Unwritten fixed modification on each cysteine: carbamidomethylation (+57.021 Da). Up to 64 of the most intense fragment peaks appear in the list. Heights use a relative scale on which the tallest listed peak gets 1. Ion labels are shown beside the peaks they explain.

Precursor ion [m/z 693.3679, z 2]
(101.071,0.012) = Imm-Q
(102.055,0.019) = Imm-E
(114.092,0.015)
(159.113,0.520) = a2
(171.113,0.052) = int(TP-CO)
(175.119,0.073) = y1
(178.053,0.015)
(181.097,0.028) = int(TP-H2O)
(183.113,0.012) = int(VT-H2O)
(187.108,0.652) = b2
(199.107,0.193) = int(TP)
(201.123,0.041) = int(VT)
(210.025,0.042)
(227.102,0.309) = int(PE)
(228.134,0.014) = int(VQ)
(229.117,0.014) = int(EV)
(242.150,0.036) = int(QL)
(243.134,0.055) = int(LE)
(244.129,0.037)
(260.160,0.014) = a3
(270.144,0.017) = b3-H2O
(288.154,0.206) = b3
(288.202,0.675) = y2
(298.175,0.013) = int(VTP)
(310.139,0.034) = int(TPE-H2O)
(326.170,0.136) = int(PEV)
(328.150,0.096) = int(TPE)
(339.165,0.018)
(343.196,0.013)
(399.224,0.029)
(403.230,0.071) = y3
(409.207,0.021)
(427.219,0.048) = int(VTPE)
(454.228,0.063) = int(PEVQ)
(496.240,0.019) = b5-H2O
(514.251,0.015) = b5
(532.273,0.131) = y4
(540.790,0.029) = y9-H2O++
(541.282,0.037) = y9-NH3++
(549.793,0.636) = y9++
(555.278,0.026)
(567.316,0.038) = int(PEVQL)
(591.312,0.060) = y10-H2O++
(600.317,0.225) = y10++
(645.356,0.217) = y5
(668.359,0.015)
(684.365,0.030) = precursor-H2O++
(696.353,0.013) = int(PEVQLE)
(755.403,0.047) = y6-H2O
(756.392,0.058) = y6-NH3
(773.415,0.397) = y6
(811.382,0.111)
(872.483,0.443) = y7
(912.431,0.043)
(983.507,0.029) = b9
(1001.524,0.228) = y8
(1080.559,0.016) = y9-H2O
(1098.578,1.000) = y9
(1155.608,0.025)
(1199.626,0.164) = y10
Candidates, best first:
1) SVTPEVQLEDLR: 0.99
Modified residues: none; Chemical formula: C59H100N16O22; Monoisotopic mass: 1384.7198 Da; Intensity explained: 95%; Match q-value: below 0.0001; Observed mass: 1384.721 Da

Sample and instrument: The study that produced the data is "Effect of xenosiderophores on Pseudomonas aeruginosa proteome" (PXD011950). Origin (species): Pseudomonas aeruginosa PAO1. Sample conditions: strain: PAO1; material: cell lysate; medium: iron-starvation medium. Enzyme used for proteolysis: trypsin. The instrument used was Q Exactive.